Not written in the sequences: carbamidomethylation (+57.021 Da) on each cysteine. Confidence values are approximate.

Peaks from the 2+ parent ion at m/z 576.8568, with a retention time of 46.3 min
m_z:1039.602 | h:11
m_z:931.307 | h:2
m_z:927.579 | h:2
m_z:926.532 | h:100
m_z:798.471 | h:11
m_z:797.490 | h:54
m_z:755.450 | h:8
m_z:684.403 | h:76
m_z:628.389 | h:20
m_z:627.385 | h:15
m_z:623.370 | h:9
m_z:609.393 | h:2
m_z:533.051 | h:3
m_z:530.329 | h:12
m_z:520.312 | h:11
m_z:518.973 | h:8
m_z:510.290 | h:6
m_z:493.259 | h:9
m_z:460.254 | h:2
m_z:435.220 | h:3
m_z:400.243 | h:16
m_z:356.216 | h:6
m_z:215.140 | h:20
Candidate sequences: {"LLEIHKIMR": "high"}
Modifications: none; Formula: C52H93N15O12S; Calculated monoisotopic mass: 1151.6849 Da; Intensity explained: 61%; Bonds covered: 4 of 8; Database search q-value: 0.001; Measured neutral mass: 1151.699 Da; Order not fixed by the main ion series: H5-R9
Labelled peaks:
y5: 684.403
y6 +I: 797.490
y7 +E: 926.532
y8^2 +L: 520.312
int HKIM: 510.290

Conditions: Protein digestion was performed with trypsin. Mass spectrometer used: Q Exactive.